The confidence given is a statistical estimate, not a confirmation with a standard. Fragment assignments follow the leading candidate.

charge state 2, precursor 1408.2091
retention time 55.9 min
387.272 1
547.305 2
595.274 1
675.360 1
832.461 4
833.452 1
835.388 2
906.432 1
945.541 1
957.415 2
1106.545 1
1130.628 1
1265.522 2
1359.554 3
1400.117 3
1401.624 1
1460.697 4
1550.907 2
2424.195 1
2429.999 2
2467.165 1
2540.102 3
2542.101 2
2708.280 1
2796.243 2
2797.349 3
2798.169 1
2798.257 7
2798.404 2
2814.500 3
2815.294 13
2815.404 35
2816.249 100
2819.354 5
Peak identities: 832.461 is y7+, 945.541 is y8+ +L, 1130.628 is y10+ +NA, 1550.907 is y14+, 1265.522 is b11+, 2815.404 is precursor+
Top hit: TC[Carbamidomethyl]DVETTMVNNPPLINALPTYNIPK (60%)
Neutral mass: 2814.404 Da

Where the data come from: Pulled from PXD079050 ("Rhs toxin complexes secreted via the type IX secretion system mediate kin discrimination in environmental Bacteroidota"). Source organism: Chryseobacterium nematophagum. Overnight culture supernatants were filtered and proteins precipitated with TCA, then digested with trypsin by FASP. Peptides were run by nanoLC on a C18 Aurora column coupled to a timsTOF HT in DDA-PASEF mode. The sample: material: culture supernatant (secreted proteins); time: overnight culture; extract: TCA precipitation. Protein digestion was performed with trypsin. The mass spectrometer was timsTOF HT.